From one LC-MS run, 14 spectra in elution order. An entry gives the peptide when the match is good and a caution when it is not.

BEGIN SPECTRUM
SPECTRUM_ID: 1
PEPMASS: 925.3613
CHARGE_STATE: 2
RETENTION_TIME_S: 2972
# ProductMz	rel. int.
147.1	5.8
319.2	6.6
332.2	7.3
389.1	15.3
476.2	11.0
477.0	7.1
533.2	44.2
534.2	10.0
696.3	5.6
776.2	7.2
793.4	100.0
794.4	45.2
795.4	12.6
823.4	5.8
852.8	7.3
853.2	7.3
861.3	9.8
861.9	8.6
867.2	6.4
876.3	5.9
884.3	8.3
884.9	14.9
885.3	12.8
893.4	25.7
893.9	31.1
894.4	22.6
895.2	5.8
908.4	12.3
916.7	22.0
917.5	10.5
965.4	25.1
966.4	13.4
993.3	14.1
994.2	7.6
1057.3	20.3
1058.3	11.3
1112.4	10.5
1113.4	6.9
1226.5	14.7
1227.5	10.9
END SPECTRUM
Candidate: MGGGGTM[Dioxidation]NM[Oxidation]GDPYGSGGQK (prob. 40%); or M[Oxidation]GGGGTM[Dioxidation]NMGDPYGSGGQK (prob. 35%); or M[Oxidation]GGGGTMNM[Dioxidation]GDPYGSGGQK (prob. 10%)
Marked peaks (first sequence):
- 793.4: y8
- 794.4: y8 isotope
- 533.2: y6
- 965.4: y10
- 1057.3: b11
- 389.1: y4
- 1226.5: y12
- 966.4: y10 isotope
- 885.3: b9
- 908.4: y9
- 1058.3: b11 isotope
- 476.2: y5
- 1227.5: y12 isotope
- 1112.4: y11
- 534.2: y6 isotope
- 332.2: y3
- 776.2: y8-NH3
- 1113.4: y11 isotope
- 867.2: b9-H2O
- 147.1: y1
- 696.3: y7

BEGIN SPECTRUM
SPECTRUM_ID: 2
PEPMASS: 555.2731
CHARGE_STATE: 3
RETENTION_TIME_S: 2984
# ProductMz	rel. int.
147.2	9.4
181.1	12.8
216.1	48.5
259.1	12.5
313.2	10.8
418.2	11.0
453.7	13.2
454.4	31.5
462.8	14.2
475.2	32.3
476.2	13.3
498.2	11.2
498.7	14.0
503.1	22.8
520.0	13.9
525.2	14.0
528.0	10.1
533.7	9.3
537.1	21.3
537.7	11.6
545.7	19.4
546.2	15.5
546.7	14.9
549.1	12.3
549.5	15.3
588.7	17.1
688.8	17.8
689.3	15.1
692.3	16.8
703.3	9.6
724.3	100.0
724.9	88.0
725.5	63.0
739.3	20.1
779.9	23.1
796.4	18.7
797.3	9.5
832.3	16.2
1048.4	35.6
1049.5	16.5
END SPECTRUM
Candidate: SQAAEKPLVSQM[Oxidation]DDK via the M+1 peak (prob. 99%)
Cleavages seen: 6 of 14; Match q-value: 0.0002
Marked peaks:
- 724.3: y13^2
- 216.1: b2
- 1048.4: y9
- 739.3: y6
- 688.8: y12^2
- 588.7: y10^2
- 692.3: b13-H2O^2
- 1049.5: y9 isotope
- 462.8: b9^2
- 525.2: y9^2
- 453.7: b9-H2O^2 or y12-H2O^3
- 259.1: a3
- 549.1: p-H2O^3
- 147.2: y1

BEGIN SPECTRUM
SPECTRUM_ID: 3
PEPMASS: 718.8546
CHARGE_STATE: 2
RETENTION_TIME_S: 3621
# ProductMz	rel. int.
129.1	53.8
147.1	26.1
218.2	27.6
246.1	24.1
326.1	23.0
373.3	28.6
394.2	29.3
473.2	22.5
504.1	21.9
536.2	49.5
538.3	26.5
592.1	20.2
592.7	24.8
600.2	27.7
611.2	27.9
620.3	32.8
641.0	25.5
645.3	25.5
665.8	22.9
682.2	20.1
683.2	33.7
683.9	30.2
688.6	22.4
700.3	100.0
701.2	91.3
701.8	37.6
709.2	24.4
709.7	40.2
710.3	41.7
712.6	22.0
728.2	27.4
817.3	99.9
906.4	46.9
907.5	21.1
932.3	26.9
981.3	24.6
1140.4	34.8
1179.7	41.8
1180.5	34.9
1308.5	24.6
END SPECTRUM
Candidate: KQC[Carbamidomethyl]ISWEGASAAK via the M+1 peak (prob. 85%)
Cleavages seen: 5 of 12; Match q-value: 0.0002
Marked peaks:
- 129.1: y1-H2O
- 906.4: y9
- 1179.7: y11
- 710.3: p-NH3^2
- 709.7: p-H2O^2
- 1180.5: y11 isotope
- 600.2: b5-NH3
- 218.2: y2
- 932.3: b7
- 147.1: y1
- 645.3: b12^2 or y12-H2O^2
- 504.1: y6
- 907.5: y9 isotope

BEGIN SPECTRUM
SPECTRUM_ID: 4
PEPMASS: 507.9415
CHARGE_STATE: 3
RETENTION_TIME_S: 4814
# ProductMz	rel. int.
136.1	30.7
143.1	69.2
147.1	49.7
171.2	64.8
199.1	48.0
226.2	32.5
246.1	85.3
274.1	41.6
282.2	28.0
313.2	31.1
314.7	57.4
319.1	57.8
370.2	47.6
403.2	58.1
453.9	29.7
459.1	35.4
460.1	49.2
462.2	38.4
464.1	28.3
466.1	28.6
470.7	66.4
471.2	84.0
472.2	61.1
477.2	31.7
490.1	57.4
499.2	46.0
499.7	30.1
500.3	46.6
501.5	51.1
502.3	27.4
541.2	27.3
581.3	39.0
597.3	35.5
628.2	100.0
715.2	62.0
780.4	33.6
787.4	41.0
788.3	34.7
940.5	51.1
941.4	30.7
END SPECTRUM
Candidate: AVEPALPQSPAGGAGAK via the M+1 peak (prob. 90%)
Cleavages seen: 7 of 16; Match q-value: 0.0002
Marked peaks:
- 628.2: y8
- 471.2: y11^2
- 143.1: a2
- 171.2: b2
- 715.2: y9
- 403.2: y5
- 314.7: y8^2
- 501.5: p-H2O^3
- 940.5: y11
- 147.1: y1
- 460.1: y6
- 581.3: b6
- 941.4: y11 isotope
- 282.2: b3-H2O

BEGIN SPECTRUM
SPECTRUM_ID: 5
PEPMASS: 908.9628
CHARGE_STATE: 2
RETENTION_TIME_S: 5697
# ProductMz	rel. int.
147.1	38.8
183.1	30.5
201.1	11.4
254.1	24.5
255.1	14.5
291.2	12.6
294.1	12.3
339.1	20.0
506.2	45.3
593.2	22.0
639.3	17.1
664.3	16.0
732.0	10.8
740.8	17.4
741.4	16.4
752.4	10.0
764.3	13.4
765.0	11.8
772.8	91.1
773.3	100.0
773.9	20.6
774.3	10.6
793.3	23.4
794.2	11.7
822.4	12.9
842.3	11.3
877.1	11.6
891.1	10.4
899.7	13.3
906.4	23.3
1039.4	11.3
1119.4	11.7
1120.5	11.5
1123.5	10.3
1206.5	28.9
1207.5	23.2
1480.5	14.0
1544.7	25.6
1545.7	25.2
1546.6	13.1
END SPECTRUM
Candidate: ATVPLQSNVIEASPDM[Oxidation]K via the M+1 peak (prob. 99%)
Cleavages seen: 11 of 16; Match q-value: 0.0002
Marked peaks:
- 773.3: y14^2
- 506.2: y4
- 147.1: y1
- 1206.5: y11
- 1544.7: y14
- 1545.7: y14 isotope
- 254.1: b3-H2O
- 793.3: y7
- 906.4: y8
- 1207.5: y11 isotope
- 593.2: y5
- 664.3: y6
- 899.7: p-H2O^2
- 822.4: y15^2
- 294.1: y2
- 1119.4: y10
- 794.2: y7 isotope

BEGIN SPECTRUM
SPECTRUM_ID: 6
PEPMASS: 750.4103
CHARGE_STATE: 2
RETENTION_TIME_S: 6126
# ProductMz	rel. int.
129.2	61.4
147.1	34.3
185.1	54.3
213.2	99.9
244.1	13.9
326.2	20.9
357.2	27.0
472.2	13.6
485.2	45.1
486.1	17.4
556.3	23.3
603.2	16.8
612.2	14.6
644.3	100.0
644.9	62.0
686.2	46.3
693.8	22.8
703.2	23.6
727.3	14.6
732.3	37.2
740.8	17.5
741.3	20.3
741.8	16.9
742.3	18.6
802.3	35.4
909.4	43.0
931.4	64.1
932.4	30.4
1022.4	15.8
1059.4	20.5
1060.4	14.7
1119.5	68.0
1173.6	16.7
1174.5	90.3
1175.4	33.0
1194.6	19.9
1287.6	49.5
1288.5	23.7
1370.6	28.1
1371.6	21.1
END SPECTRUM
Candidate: IVLN[Deamidated]QEVM[Oxidation]APGAIK (prob. 75%); or IVLNQ[Deamidated]EVM[Oxidation]APGAIK (prob. 20%)
Marked peaks (first sequence):
- 644.3: y12^2
- 213.2: b2
- 1174.5: y11
- 931.4: y9
- 185.1: a2
- 1287.6: y12
- 485.2: y5
- 802.3: y8
- 147.1: y1
- 1175.4: y11 isotope
- 932.4: y9 isotope
- 1288.5: y12 isotope
- 703.2: y7
- 556.3: y6
- 693.8: y13^2
- 326.2: b3
- 1059.4: y10
- 741.3: p-H2O^2
- 486.1: y5 isotope
- 1060.4: y10 isotope

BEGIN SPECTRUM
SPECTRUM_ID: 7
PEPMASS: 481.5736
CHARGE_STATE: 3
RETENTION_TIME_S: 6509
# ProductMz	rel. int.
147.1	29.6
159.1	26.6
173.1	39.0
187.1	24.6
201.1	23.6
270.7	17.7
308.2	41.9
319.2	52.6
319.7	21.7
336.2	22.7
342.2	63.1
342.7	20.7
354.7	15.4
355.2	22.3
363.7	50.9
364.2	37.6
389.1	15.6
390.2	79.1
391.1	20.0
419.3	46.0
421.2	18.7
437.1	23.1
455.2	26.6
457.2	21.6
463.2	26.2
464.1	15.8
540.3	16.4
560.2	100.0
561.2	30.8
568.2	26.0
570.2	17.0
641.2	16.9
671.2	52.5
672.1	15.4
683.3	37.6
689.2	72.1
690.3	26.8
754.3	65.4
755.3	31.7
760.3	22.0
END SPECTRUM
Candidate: LLHGFN[Deamidated]AEGIHFS (prob. 98%)
Cleavages seen: 7 of 12; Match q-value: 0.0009
Marked peaks:
- 560.2: y5
- 390.2: y3
- 689.2: y6
- 754.3: b7
- 342.2: b6^2
- 683.3: b6
- 364.2: b3
- 755.3: b7 isotope
- 561.2: y5 isotope
- 690.3: y6 isotope
- 568.2: b5
- 336.2: a3 or y6-H2O^2
- 760.3: y7
- 391.1: y3 isotope
- 421.2: b4
- 540.3: y10^2 or a5

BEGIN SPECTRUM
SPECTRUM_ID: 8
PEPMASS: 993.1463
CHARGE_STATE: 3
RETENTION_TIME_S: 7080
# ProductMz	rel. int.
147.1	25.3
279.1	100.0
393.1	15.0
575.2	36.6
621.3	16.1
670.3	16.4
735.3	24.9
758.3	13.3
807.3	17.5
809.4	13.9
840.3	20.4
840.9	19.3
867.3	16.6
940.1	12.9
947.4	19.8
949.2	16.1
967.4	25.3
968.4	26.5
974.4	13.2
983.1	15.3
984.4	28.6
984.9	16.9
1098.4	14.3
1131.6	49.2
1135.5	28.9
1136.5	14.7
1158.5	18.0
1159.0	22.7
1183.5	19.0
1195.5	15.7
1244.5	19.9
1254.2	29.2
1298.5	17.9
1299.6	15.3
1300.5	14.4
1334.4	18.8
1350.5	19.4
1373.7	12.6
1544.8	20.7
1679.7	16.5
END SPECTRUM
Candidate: RPSYAPPPTPAPATQM[Oxidation]PSTPGFVGYNPY (prob. 85%)
Cleavages seen: 7 of 27; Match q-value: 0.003; Peptide ends: one end was not made by the enzyme
Marked peaks:
- 279.1: y2
- 575.2: b5
- 1135.5: b11
- 967.4: b9
- 840.3: b16^2
- 1350.5: b26^2
- 1183.5: y11-H2O or b23^2
- 1298.5: y12
- 1679.7: b16
- 983.1: b19^2
- 1299.6: y12 isotope
- 393.1: y3
- 1136.5: b11 isotope
- 758.3: b15-NH3^2 or b15-H2O^2
- 974.4: b19-NH3^2 or b19-H2O^2

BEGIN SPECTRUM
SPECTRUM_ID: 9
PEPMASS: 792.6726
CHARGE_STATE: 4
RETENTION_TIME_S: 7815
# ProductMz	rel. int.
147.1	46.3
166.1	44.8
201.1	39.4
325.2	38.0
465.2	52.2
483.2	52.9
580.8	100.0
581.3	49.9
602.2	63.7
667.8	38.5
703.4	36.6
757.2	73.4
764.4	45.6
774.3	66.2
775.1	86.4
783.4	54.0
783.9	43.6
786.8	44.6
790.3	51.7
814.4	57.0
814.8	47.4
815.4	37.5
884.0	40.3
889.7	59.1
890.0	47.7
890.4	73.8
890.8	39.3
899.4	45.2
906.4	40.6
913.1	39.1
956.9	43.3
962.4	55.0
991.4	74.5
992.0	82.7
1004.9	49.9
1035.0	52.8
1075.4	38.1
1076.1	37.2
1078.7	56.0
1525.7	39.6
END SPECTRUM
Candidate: ASAGPVPGAVVIAEGLHPSLPSPTGN[Deamidated]STPLGTSK (prob. 70%); or ASAGPVPGAVVIAEGLHPSLPSPTGNSTPLGTSK via the M+1 peak (prob. 10%)
Marked peaks (first sequence):
- 580.8: y12^2
- 890.4: y18^2
- 602.2: y6
- 962.4: y10
- 483.2: b6
- 465.2: b6-H2O
- 790.3: y8
- 1004.9: b22^2
- 147.1: y1
- 764.4: b17^2
- 906.4: b11
- 1075.4: y22^2
- 703.4: y7

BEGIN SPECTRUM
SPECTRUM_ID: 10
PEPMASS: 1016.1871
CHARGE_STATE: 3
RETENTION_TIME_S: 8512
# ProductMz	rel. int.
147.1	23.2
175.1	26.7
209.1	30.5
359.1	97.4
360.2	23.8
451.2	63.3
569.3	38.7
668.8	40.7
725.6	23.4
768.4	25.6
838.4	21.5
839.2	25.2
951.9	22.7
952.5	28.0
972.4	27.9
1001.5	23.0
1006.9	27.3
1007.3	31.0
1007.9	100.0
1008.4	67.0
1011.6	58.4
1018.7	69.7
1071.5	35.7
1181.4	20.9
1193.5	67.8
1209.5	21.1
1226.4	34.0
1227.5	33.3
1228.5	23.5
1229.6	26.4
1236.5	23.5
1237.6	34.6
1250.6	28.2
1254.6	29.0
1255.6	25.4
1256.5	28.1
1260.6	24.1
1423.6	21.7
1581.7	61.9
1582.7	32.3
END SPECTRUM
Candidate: LPPTNC[Carbamidomethyl]ISELTPVISSVYTQM[Oxidation]QPIPSR via the M+2 peak (prob. 85%)
Cleavages seen: 9 of 26; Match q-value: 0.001
Marked peaks:
- 359.1: y3
- 668.8: y11^2
- 569.3: y5
- 1226.4: b11
- 972.4: y8
- 175.1: y1
- 1229.6: b22-H2O^2
- 768.4: b14^2
- 360.2: y3 isotope
- 1236.5: y10
- 951.9: y17-NH3^2 or y17-H2O^2
- 1209.5: b11-NH3
- 1181.4: y21^2

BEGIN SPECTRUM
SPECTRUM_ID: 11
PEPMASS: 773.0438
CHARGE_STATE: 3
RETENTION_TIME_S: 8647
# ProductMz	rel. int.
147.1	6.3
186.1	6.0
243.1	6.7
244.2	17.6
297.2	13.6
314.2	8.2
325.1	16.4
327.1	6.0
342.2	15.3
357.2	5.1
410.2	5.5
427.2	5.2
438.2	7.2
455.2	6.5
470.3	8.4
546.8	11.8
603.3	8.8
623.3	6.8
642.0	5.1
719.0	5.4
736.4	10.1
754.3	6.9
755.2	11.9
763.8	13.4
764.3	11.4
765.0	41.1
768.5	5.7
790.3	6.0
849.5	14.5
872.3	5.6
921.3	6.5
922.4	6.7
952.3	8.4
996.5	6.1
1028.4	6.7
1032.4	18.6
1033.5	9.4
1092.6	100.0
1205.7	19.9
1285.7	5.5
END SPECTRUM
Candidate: YPDVVTDPM[Oxidation]HIWDDIITNR via the M+1 peak (prob. 40%); or LEAAVAEAEQQGEAALSDARC[Carbamidomethyl]K (prob. 10%)
Marked peaks (first sequence):
- 1032.4: y8
- 763.8: y12^2
- 755.2: y12-H2O^2 or y12-NH3^2
- 1033.5: y8 isotope
- 1028.4: y17^2
- 243.1: b2-H2O
- 921.3: y15^2
- 790.3: b7
- 872.3: y14^2

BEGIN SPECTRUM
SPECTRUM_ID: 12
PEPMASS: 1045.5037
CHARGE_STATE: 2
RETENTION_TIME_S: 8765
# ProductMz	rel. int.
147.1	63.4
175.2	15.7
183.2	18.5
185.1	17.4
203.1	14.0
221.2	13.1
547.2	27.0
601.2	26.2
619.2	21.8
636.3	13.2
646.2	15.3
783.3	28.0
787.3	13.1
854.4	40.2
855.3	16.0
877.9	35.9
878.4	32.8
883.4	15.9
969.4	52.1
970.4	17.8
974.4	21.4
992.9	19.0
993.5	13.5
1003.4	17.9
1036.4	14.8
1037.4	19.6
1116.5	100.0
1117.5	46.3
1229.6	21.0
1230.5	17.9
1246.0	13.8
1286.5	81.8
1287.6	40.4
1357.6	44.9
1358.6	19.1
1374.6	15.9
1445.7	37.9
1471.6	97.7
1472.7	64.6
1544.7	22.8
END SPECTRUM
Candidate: GYDPSVNAGIFN[Deamidated]AFATAAFR (prob. 98%)
Cleavages seen: 12 of 19; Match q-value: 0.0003
Marked peaks:
- 1116.5: y10
- 1471.6: y14
- 1286.5: y12
- 1472.7: y14 isotope
- 969.4: y9
- 1117.5: y10 isotope
- 1357.6: y13
- 1287.6: y12 isotope
- 854.4: y8
- 877.9: y17^2
- 783.3: y7
- 547.2: y5-H2O
- 601.2: b6-H2O
- 619.2: b6
- 974.4: b10
- 1229.6: y11
- 1037.4: p-NH3^2
- 1358.6: y13 isotope
- 1230.5: y11 isotope
- 970.4: y9 isotope
- 855.3: y8 isotope
- 175.2: y1
- 1036.4: p-H2O^2
- 203.1: b2-H2O
- 636.3: y6
- 787.3: b8-NH3
- 221.2: b2

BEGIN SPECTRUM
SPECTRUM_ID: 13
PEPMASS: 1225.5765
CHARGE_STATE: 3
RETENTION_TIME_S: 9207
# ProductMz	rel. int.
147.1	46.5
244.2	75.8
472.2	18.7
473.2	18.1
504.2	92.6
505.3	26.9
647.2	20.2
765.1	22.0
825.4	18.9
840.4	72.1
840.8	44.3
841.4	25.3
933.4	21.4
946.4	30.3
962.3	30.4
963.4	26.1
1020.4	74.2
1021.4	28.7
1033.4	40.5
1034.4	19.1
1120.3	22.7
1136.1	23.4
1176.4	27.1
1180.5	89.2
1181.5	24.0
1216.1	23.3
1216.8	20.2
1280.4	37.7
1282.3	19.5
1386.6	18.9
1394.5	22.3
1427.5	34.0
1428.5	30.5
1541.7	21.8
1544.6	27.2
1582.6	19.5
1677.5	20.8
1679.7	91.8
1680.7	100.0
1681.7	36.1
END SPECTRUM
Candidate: ITSEQAM[Oxidation]QDPYFLEDPLPTSDVFAGC[Carbamidomethyl]QIPYPK via the M+1 peak (prob. 90%)
Cleavages seen: 12 of 31; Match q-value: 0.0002
Marked peaks:
- 1680.7: y15 isotope
- 504.2: y4
- 1679.7: y15
- 1180.5: y10
- 244.2: y2
- 1020.4: b9
- 840.4: y15^2
- 147.1: y1
- 1033.4: y9
- 1280.4: b11
- 1427.5: b12
- 1428.5: b12 isotope
- 962.3: y8
- 1021.4: b9 isotope
- 505.3: y4 isotope
- 1181.5: y10 isotope
- 1394.5: y12
- 1582.6: y14
- 1034.4: y9 isotope

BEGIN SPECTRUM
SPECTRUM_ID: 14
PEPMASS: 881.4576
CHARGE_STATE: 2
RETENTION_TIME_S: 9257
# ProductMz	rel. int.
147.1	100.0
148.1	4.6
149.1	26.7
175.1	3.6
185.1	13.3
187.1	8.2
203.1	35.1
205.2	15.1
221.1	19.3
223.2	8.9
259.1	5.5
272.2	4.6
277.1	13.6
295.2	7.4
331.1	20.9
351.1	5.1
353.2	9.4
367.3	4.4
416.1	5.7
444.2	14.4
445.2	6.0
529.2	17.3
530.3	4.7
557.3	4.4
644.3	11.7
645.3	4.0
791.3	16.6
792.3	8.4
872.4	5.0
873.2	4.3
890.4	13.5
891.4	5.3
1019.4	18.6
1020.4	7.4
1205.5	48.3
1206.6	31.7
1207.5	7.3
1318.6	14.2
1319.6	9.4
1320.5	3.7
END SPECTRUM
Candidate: LGC[Carbamidomethyl]LIWEVFN[Deamidated]GSLPR (prob. 95%)
Cleavages seen: 10 of 14; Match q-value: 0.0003
Marked peaks:
- 1205.5: y10
- 1206.6: y10 isotope
- 331.1: b3
- 1019.4: y9
- 529.2: y5
- 791.3: y7
- 444.2: b4
- 1318.6: y11
- 890.4: y8
- 644.3: y6
- 1319.6: y11 isotope
- 792.3: y7 isotope
- 1020.4: y9 isotope
- 445.2: b4 isotope
- 416.1: a4
- 891.4: y8 isotope
- 530.3: y5 isotope
- 272.2: y2
- 367.3: y3-H2O
- 557.3: b5
- 645.3: y6 isotope
- 175.1: y1

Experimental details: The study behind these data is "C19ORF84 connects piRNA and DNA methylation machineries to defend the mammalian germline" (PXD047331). Species: Mus musculus. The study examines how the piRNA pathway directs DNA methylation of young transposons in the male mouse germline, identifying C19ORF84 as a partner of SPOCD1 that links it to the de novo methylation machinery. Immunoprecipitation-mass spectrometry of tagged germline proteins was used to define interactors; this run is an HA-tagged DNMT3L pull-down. Digestion enzyme: trypsin. Fragment spectra were generated by HCD and measured on Orbitrap Fusion Lumos. Fragments were measured at unit resolution, so match them within 0.5 m/z.